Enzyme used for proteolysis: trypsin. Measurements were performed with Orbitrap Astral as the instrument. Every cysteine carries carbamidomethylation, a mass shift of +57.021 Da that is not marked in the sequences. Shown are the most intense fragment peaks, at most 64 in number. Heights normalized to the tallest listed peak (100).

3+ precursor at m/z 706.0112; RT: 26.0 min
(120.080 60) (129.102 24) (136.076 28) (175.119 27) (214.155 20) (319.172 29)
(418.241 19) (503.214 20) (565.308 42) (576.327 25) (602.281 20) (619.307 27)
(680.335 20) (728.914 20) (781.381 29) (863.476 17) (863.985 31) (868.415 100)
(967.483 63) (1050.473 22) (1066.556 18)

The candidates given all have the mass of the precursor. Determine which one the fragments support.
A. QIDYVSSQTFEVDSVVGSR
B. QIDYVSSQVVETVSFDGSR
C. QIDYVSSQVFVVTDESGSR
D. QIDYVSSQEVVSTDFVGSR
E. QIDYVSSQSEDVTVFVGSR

Option D: QIDYVSSQEVVSTDFVGSR.

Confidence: near certain
Annotation: 120.080 (Imm-F), 136.076 (Imm-Y), 175.119 (y1+), 214.155 (a2+), 319.172 (y3+), 418.241 (y4+), 503.214 (b4-NH3+), 565.308 (y5+), 602.281 (b5-NH3+), 619.307 (b5+), 680.335 (y6+), 781.381 (y7+), 868.415 (y8+), 967.483 (y9+), 1050.473 (b9+), 1066.556 (y10+)